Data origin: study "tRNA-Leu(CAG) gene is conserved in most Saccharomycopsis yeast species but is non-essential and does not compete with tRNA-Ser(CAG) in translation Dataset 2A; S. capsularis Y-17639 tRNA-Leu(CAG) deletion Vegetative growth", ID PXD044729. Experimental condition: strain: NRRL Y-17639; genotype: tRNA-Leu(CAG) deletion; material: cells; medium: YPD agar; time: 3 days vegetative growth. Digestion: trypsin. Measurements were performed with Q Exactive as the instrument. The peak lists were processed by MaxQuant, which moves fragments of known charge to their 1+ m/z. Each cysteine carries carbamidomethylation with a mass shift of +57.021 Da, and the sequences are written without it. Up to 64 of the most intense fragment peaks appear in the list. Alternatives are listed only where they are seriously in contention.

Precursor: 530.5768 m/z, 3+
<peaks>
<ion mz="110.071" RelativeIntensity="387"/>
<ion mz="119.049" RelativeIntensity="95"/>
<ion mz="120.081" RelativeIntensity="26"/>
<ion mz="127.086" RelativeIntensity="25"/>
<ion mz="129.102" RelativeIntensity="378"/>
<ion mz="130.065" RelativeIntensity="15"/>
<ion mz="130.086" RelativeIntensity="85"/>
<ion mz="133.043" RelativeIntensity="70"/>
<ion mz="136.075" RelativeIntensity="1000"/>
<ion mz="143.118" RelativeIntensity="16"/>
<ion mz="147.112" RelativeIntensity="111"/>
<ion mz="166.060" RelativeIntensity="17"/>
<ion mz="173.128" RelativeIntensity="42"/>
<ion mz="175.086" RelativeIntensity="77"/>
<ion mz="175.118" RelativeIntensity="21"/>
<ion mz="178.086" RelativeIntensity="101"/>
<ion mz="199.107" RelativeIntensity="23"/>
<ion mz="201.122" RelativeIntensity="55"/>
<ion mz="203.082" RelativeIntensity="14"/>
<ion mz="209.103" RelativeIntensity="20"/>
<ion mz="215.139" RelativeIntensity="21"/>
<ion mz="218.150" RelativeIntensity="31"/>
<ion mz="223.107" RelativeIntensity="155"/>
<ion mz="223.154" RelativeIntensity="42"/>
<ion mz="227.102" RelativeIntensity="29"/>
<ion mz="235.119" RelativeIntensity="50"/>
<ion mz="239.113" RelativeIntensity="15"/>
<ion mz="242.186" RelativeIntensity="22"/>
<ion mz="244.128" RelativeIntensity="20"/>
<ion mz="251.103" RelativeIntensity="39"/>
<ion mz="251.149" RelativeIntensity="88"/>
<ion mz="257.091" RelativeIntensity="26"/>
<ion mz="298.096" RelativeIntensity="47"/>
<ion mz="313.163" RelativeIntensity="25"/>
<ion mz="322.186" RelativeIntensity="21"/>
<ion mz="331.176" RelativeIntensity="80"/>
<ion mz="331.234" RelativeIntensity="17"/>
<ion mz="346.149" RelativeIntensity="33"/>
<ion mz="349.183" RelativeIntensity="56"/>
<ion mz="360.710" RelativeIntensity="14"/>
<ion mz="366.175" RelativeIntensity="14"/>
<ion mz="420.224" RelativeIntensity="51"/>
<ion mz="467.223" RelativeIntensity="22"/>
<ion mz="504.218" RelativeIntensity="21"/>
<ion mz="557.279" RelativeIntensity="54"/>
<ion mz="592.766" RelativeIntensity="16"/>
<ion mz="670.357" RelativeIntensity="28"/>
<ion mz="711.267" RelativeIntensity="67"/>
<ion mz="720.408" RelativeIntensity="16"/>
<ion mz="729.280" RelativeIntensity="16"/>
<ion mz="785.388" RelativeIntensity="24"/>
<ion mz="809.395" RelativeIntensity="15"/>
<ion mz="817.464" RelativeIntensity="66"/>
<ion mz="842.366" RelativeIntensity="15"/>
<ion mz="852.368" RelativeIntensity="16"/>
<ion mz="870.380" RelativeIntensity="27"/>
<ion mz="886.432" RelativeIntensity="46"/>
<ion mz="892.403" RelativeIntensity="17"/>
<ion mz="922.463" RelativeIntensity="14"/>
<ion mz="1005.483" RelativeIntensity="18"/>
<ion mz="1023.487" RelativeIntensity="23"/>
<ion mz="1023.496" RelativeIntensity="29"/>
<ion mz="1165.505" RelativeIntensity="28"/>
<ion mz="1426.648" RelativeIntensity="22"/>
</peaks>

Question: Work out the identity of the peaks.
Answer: 147.112 = y1 +K, 349.183 = y2 +W[Oxidation], 420.224 = y3 +A, 557.279 = y4 +H, 670.357 = y5 +L, 785.388 = y6 +D, 886.432 = y7 +T, 1023.496 = y8 +H, 1426.648 = y12, 251.103 = b2 +YS, 129.102 = y1-H2O, 130.086 = y1-NH3, 331.176 = y2-H2O, 1005.483 = y8-H2O, 1165.505 = y9-H2O, 223.107 = a2, 209.103 = int. HA, 223.154 = int. LH-CO, 239.113 = int. HT, 244.128 = int. SGV, 251.149 = int. LH, 298.096 = int. CH, 322.186 = int. LHA, 366.175 = int. DLH, 467.223 = int. HTDL, 110.071 = imm(H), 133.043 = imm(C(cam)), 136.075 = imm(Y)

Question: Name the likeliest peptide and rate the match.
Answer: YSGVCHTDLHAW[Oxidation]K, probability 90%

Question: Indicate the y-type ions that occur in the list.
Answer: y1, y2, y3, y4, y5, y6, y7, y8 and y12.

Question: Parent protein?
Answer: alcohol dehydrogenase (DASC09_039150, A0AAV5QQL7, Saccharomycopsis crataegensis), residues 71 to 83; the same sequence is also encoded elsewhere (other genes: 2).

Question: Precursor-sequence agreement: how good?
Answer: Referenced to the computed m/z of 530.5770, the error is -0.4 ppm.

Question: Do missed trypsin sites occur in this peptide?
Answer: None were missed.